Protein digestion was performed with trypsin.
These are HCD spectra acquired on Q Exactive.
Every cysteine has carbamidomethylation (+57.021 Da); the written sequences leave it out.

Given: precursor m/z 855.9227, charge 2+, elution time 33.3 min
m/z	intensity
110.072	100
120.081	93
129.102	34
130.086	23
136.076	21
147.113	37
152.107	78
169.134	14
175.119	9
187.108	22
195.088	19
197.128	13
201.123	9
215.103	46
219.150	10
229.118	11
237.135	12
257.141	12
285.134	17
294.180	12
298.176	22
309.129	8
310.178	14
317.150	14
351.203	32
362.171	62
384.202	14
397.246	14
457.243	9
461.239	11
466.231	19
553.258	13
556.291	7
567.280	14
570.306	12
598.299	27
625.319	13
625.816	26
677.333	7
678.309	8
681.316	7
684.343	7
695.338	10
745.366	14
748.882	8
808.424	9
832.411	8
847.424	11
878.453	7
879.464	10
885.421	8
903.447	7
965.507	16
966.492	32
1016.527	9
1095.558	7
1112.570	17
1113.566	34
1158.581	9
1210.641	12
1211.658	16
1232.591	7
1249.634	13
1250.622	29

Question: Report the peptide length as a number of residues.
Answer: Length: 14 residues.

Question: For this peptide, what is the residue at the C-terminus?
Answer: Lysine (K).

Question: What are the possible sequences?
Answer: HGNMLGAK[Crotonyl]ETFFYK
Estimated probability: 99%

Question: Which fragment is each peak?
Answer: 147.113 y1 +K | 310.178 y2 +Y | 457.243 y3 +F | 1158.581 y9 | 195.088 b2 +HG | 309.129 b3 +N | 553.258 b5 +ML | 681.316 b7 +GA | 129.102 y1-H2O | 130.086 y1-NH3 | 110.072 imm(H) | 120.081 imm(F) | 136.076 imm(Y)
Probably mixed in: DVFVHFSAIQTNGFK (2+, m/z 855.43): 215.103 b2 | 294.180 y2 | 351.203 y3 | 362.171 b3 | 461.239 b4 | 598.299 b5 | 745.366 b6 | 965.507 y9 | 1016.527 b9 | 1112.570 y10 | 1249.634 y11